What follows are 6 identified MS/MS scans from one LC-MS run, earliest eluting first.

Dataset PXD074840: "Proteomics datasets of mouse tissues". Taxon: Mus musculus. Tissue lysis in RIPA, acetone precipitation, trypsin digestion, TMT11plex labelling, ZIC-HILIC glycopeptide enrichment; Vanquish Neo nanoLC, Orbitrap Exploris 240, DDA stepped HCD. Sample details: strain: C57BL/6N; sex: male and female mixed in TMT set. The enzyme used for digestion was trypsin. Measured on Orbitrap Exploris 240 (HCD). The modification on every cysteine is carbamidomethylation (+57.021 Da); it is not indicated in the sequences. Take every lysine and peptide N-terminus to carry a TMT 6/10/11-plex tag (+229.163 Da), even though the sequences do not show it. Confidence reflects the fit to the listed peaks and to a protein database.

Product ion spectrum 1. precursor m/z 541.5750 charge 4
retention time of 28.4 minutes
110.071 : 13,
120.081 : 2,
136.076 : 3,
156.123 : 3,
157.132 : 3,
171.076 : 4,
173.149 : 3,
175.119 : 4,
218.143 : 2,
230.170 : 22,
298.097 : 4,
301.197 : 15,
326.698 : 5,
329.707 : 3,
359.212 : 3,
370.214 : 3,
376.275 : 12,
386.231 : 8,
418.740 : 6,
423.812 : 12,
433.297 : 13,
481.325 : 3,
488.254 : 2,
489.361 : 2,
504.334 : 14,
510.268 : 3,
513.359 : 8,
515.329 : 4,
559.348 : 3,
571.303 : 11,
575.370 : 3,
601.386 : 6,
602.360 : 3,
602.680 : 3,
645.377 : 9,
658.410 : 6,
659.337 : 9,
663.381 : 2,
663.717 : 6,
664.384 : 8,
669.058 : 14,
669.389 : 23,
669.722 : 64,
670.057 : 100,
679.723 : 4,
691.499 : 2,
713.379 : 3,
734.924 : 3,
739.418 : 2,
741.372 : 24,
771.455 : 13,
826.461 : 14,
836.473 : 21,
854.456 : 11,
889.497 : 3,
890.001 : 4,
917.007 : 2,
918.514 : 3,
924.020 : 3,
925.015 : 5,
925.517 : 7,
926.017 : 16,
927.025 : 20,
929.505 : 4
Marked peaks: y1 +K = 376.28; y2 +L = 489.36; y3²⁺ +K = 423.81; y4²⁺ +D = 481.33; y9³⁺ = 559.35; y10³⁺ +E = 602.36; b1 +E = 359.21; b2 +E = 488.25; b8²⁺ = 659.34; cleaved tag = 230.17
Candidate peptides:
- EENKGGEDKLK, 0.90
Calculated mass: 2162.2718 Da; Cleavages seen: 6 of 10

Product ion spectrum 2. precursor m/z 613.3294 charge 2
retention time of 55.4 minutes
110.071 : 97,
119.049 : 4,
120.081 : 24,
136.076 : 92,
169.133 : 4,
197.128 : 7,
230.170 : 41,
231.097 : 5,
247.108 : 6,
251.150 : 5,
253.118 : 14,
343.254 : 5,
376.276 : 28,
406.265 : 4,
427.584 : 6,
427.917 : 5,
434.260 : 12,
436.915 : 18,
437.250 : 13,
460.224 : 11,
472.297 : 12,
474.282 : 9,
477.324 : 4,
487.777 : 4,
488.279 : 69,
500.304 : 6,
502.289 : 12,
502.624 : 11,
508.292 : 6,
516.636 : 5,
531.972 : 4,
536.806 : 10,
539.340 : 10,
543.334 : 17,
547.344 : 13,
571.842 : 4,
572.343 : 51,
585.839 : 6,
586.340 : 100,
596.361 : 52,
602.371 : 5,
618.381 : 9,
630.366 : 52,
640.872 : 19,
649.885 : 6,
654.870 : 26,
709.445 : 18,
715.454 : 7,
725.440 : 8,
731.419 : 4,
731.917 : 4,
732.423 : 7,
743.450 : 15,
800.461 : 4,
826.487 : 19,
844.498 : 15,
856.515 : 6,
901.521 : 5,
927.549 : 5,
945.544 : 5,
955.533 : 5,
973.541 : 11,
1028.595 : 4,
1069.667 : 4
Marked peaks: y2 +YA = 253.12; b1 +L = 343.25; b2 +E = 472.30; b3 +A = 543.33; b4 +S = 630.37; b5 +I = 743.45; b6 +T = 844.50; b7 +E = 973.54; b5-H2O = 725.44; b6-H2O = 826.49; b7-H2O = 955.53; a4 = 602.37; a5 = 715.45; a7 = 945.54; imm Y = 136.08; cleaved tag = 230.17
Candidate peptides:
- LEASITEYA, 0.99
Calculated mass: 1224.6441 Da; Cleavages seen: 7 of 8

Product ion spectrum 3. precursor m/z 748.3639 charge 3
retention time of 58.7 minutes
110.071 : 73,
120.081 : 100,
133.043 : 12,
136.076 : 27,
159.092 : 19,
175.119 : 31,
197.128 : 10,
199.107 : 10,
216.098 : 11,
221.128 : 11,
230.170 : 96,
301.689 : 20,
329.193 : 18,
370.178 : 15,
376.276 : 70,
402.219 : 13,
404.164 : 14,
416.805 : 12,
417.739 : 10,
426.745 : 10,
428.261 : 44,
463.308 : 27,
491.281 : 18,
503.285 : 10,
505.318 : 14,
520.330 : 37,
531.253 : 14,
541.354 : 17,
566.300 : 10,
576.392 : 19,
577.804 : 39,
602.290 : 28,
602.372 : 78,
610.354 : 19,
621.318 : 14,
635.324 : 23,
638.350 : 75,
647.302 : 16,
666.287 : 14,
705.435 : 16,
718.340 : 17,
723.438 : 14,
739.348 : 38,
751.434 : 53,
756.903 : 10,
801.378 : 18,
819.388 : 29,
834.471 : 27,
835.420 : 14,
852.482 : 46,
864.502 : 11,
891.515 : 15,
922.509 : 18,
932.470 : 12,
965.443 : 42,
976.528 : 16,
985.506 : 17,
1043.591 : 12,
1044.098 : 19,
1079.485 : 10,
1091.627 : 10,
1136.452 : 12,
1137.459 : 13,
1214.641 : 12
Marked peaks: y1 +R = 175.12; y6 = 666.29; b3 +GFG = 491.28; b4 +F = 638.35; b5 +I = 751.43; b6 +T = 852.48; b9 +FTN = 1214.64; y3-CH4SO = 329.19; y5-CH4SO = 531.25; y6-CH4SO = 602.29; y7-CH4SO = 739.35; y9-CH4SO = 965.44; y10-CH4SO = 1079.49; b6-H2O = 834.47; a4 = 610.35; a5 = 723.44; imm H = 110.07; imm F = 120.08; cleaved tag = 230.17
Candidate peptides:
- GFGFITFTNPEHASDAM[+15.9949]R, 0.90
Calculated mass: 2242.0680 Da; Cleavages seen: 7 of 17
Looks chimeric with: GDARPAEIDSLWEISK, charge 3, m/z 749.08; its peaks: y1 = 376.28; b2 = 402.22; y2 = 463.31; y3 = 576.39; y4 = 705.44; y5 = 891.52; y7 = 1091.63

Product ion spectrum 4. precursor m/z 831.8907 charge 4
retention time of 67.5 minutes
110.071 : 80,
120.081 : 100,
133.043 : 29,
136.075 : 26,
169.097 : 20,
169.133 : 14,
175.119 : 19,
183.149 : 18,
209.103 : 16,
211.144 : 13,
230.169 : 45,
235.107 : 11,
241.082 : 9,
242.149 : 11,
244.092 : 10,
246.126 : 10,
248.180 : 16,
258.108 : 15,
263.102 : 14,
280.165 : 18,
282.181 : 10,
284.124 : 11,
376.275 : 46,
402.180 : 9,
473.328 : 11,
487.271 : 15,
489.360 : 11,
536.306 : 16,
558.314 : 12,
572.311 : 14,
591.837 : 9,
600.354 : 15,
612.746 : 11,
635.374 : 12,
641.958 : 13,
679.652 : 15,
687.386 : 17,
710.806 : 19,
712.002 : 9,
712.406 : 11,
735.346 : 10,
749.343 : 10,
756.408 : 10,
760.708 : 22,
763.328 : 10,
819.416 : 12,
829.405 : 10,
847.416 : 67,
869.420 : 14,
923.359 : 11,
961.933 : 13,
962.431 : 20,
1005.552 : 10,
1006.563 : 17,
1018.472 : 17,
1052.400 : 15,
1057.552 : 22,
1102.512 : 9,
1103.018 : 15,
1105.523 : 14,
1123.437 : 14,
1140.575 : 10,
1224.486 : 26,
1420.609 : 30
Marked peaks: y1 +R = 175.12; y6 = 763.33; y7 +C = 923.36; y8 +E = 1052.40; y9 +A = 1123.44; y10 +T = 1224.49; y10²⁺ = 612.75; y12 +PV = 1420.61; y12²⁺ = 710.81; b2 +QE = 487.27; b3 +L = 600.35; b4 +S = 687.39; b5 +C = 847.42; b7 +PL = 1057.55; b5-H2O = 829.41; a5 = 819.42; internal-AP = 169.10; internal-PL-CO = 183.15; internal-PL = 211.14; internal-SF = 235.11; internal-LQ = 242.15; internal-FD = 263.10; internal-DAP = 284.12; internal-CLQ = 402.18; imm H = 110.07; imm F = 120.08; imm C(cam) = 133.04; cleaved tag = 230.17
Candidate peptides:
- QELSCPLCLQLFDAPVTAECGHSFCR, 0.90
Calculated mass: 3323.5399 Da; Cleavages seen: 12 of 25

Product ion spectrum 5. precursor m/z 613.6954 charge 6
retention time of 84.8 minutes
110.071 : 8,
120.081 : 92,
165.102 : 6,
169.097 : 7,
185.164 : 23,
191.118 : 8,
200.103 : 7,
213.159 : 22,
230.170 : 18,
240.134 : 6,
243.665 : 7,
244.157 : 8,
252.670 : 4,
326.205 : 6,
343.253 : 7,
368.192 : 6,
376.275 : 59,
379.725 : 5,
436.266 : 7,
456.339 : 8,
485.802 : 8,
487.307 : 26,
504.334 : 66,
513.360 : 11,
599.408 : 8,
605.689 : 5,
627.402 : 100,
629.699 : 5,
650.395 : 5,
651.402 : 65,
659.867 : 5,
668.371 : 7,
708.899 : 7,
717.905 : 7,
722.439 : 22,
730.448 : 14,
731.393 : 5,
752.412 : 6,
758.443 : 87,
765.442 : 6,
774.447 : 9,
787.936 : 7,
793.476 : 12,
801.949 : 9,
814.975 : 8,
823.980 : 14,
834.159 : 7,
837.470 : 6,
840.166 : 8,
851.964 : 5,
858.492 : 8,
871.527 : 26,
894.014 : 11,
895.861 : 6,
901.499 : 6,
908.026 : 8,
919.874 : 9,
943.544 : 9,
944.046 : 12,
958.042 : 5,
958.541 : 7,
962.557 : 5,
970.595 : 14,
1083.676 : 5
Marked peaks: y1 +K = 376.28; y2 +Q = 504.33; y2²⁺ = 252.67; y3 +F = 651.40; y3²⁺ = 326.21; y4 +A = 722.44; y5 +A = 793.48; b1 +L = 343.25; b2 +L = 456.34; b3 +G = 513.36; b4 +N = 627.40; b5 +M = 758.44; b6 +I = 871.53; b7 +V = 970.60; b8 +I = 1083.68; b21³⁺ = 895.86; y2-NH3 = 487.31; y2-NH3²⁺ = 244.16; a4 = 599.41; a5 = 730.45; internal-PA = 169.10; internal-IV-CO = 185.16; internal-AQ = 200.10; internal-IV = 213.16; internal-PAA = 240.13; internal-PAAQ = 368.19; imm H = 110.07; imm F = 120.08; cleaved tag = 230.17
Candidate peptides:
- LLGNMIVIVLGHHLGKDFTPAAQAAFQK, 0.99
Calculated mass: 3676.1259 Da; Cleavages seen: 14 of 27

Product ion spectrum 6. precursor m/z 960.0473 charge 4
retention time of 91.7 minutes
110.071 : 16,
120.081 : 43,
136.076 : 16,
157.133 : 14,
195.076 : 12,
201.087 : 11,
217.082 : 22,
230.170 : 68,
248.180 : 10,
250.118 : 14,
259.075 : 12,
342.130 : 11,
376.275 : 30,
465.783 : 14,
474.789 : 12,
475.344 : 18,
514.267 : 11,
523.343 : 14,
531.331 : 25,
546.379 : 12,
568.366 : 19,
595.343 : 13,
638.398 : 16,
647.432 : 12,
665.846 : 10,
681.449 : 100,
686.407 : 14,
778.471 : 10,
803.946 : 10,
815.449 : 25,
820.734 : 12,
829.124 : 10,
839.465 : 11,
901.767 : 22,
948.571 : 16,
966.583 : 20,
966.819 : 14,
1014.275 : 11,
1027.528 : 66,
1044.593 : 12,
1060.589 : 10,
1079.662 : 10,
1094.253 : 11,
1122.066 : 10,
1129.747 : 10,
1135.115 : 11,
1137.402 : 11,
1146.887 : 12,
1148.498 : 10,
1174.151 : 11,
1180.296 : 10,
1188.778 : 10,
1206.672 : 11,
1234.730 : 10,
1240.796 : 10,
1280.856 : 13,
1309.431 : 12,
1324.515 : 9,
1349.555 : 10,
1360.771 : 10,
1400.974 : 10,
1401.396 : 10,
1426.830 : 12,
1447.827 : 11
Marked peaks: y1 +K = 376.28; y2 +F = 523.34; y3 +Y = 686.41; y4 +E = 815.45; y6 +PD = 1027.53; y6²⁺ = 514.27; b4 = 568.37; b5 +L = 681.45; b8 +PTS = 966.58; b9 +L = 1079.66; b8-H2O = 948.57; internal-PDE = 342.13; imm F = 120.08; imm Y = 136.08; cleaved tag = 230.17
Candidate peptides:
- LPAGLPTSLLTLYLDNNKISNIPDEYFK, 0.90
Calculated mass: 3836.1584 Da; Cleavages seen: 9 of 27